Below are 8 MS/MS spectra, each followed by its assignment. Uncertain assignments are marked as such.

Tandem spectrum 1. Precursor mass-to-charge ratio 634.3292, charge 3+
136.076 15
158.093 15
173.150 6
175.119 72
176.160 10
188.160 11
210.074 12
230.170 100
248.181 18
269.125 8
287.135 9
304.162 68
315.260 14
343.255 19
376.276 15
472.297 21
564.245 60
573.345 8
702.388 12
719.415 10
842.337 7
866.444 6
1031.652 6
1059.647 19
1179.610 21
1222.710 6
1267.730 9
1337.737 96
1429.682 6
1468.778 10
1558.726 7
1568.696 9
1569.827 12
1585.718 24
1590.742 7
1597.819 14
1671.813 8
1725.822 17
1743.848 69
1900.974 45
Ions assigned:
immonium Y: 136.08
y1-NH3: 158.09
y1: 175.12
intact tag: 230.17
y2-NH3: 287.14
y2: 304.16
a1: 315.26
b1: 343.26
b2: 472.30
y4: 564.25
b3: 573.35
b4: 702.39
y6: 842.34
a5: 1031.65
b5: 1059.65
b6: 1222.71
b7: 1337.74
y9: 1429.68
b8: 1468.78
y10: 1558.73
a9: 1569.83
b9: 1597.82
parent: 1900.97
Possible identities:
#1 (tmt)-LETEK(tmt)YDMEER | high
PTMs: a TMT 6/10/11-plex tag on the N-terminus and a TMT 6/10/11-plex tag on K5 | Molecular formula: C76[13C]8H135N17[15N]2O28S | Matched intensity: 71%

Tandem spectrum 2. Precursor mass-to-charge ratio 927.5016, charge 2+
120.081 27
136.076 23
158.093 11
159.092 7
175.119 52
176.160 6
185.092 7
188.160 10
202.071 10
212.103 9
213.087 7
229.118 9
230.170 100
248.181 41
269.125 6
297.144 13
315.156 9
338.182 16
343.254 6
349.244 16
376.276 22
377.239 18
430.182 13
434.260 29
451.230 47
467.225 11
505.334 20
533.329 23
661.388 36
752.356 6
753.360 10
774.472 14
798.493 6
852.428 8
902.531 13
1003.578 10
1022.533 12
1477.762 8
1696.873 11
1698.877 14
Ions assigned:
immonium F: 120.08
y1-NH3: 158.09
y1: 175.12
intact tag: 230.17
a1: 349.24
b1: 377.24
b2: 434.26
y3: 451.23
a3: 505.33
b3: 533.33
b4: 661.39
b5: 774.47
b6: 902.53
b7: 1003.58
y13: 1477.76
Possible identities:
#1 (tmt)-FGVQLQTIATDFER | high
PTMs: a TMT 6/10/11-plex tag on the N-terminus | Molecular formula: C81[13C]4H133N20[15N]O25 | Matched intensity: 59%

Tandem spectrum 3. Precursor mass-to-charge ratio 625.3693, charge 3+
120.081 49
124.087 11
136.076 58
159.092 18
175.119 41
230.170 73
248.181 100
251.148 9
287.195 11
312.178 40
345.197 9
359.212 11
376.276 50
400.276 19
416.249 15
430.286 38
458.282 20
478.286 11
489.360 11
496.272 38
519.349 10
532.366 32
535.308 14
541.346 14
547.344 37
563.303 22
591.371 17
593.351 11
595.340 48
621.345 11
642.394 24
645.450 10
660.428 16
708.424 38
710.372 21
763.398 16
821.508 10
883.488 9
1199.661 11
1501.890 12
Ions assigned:
immonium F: 120.08
intact tag: 230.17
b1: 359.21
y1: 376.28
b2: 496.27
y3: 532.37
b3: 595.34
y4: 645.45
b4: 708.42
b5: 821.51
Possible identities:
#1 (tmt)-EHVLLC(cam)FTLGVK(tmt) | high
PTMs: a TMT 6/10/11-plex tag on the N-terminus, carbamidomethylation on C6 and a TMT 6/10/11-plex tag on K12 | Molecular formula: C81[13C]8H146N18[15N]2O21S | Matched intensity: 35%

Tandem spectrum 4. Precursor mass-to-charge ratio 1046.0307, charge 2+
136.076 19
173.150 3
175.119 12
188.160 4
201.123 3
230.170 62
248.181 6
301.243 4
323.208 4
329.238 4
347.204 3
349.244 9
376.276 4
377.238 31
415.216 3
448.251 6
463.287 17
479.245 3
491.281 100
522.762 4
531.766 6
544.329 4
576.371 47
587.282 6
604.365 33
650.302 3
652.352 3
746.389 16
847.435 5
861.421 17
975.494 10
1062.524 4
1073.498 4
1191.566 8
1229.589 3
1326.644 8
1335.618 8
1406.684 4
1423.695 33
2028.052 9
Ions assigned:
y1: 175.12
intact tag: 230.17
y3: 347.20
a1: 349.24
b1: 377.24
y4: 448.25
a2: 463.29
b2: 491.28
a3: 576.37
b3: 604.37
y7: 861.42
y9-CH4SO: 1073.50
y11-CH4SO: 1229.59
y12-CH4SO: 1326.64
y13-CH4SO: 1423.70
Possible identities:
#1 (tmt)-FNLPPGVM(ox)EHFETATR | medium
#2 (tmt)-FNLPP(ox)GVMEHFETATR | very low

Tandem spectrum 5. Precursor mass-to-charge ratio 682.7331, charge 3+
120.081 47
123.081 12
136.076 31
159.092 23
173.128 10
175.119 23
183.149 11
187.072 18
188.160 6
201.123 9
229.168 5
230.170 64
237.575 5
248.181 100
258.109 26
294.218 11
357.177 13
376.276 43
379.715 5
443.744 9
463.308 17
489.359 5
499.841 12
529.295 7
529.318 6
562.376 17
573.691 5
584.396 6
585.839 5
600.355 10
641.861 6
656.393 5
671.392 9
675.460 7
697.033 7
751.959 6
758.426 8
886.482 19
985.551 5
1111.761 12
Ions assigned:
intact tag: 230.17
y1: 376.28
y2: 463.31
y4: 675.46
b5: 758.43
b7: 886.48
b8: 985.55
Possible identities:
#1 (tmt)-TIAENAGVEASVVLSK(tmt) | fairly high
PTMs: a TMT 6/10/11-plex tag on the N-terminus and a TMT 6/10/11-plex tag on K16 | Molecular formula: C84[13C]8H158N20[15N]2O29 | Matched intensity: 25%

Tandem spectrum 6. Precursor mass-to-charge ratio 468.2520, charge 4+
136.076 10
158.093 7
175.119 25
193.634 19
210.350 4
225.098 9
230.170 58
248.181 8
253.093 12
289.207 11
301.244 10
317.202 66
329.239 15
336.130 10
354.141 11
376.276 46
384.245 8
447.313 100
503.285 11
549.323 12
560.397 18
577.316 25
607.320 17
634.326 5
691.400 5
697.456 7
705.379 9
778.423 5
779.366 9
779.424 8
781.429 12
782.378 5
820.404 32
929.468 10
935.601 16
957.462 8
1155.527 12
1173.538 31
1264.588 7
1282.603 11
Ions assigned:
immonium Y: 136.08
internal DH-CO: 225.10
intact tag: 230.17
internal DH: 253.09
a1: 289.21
b1: 317.20
internal DHT-H2O: 336.13
internal DHT: 354.14
y1: 376.28
y2: 447.31
a3: 549.32
y3: 560.40
b3: 577.32
y4: 697.46
b4: 705.38
b5: 820.40
a6: 929.47
b6: 957.46
b8-H2O: 1155.53
b8: 1173.54
Possible identities:
#1 (tmt)-SPYQDHTDHLAK(tmt) | high
PTMs: a TMT 6/10/11-plex tag on the N-terminus and a TMT 6/10/11-plex tag on K12 | Molecular formula: C77[13C]8H130N20[15N]2O25 | Matched intensity: 71%

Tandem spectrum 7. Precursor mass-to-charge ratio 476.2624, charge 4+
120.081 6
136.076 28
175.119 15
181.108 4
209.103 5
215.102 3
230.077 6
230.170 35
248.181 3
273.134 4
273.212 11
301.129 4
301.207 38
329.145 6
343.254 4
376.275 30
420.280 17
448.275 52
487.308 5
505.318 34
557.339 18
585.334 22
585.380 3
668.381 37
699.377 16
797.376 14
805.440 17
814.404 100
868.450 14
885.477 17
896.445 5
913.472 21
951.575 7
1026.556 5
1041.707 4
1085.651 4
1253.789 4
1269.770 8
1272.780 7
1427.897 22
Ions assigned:
immonium F: 120.08
immonium Y: 136.08
internal AH-CO: 181.11
internal AH: 209.10
internal DV: 215.10
internal ND: 230.08
intact tag: 230.17
internal HY-CO: 273.13
a1: 273.21
internal HY: 301.13
b1: 301.21
internal NDV: 329.15
y1: 376.28
a2: 420.28
b2: 448.28
y2-H2O: 487.31
y2: 505.32
a3: 557.34
b3: 585.33
y3: 668.38
b4: 699.38
b5-NH3: 797.38
y4: 805.44
b5: 814.40
a6: 885.48
b6-NH3: 896.45
b6: 913.47
b7: 1026.56
Possible identities:
#1 (tmt)-AFHNDVLAHYEK(tmt) | high
PTMs: a TMT 6/10/11-plex tag on the N-terminus and a TMT 6/10/11-plex tag on K12 | Molecular formula: C82[13C]8H134N20[15N]2O23 | Matched intensity: 85%

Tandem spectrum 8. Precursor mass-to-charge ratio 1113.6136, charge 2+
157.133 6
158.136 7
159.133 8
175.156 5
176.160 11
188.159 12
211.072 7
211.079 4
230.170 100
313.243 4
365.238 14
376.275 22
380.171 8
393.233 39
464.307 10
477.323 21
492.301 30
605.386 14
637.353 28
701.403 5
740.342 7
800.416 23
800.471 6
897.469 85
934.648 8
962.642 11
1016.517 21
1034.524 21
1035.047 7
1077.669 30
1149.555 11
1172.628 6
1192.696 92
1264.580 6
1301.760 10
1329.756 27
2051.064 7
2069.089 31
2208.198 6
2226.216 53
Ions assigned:
intact tag: 230.17
a1: 365.24
y1: 376.28
b1: 393.23
a2: 464.31
y2: 477.32
b2: 492.30
b3: 605.39
y3: 637.35
internal LK(tmt)DD: 701.40
y4: 800.42
y5: 897.47
a4: 934.65
b4: 962.64
y6-H2O: 1016.52
y6: 1034.52
b5: 1077.67
y7: 1149.56
b6: 1192.70
y8: 1264.58
a7: 1301.76
b7: 1329.76
parent: 2226.22
Possible identities:
#1 (tmt)-YVLK(tmt)DDHPYC(cam)TK(tmt) | high
PTMs: a TMT 6/10/11-plex tag on the N-terminus, a TMT 6/10/11-plex tag on K4, carbamidomethylation on C10 and a TMT 6/10/11-plex tag on K12 | Molecular formula: C93[13C]12H163N20[15N]3O27S | Matched intensity: 83%

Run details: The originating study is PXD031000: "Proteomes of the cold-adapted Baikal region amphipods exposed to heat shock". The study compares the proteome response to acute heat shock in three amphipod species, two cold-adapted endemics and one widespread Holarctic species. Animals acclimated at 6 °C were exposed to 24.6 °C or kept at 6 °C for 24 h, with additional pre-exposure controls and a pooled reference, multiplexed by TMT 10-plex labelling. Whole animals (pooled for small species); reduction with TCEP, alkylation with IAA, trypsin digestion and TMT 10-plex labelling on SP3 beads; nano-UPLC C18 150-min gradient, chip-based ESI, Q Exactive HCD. Proteolysis was carried out with trypsin. Spectra were acquired on Q Exactive. Charge deconvolution was applied to those fragments whose charge was readable.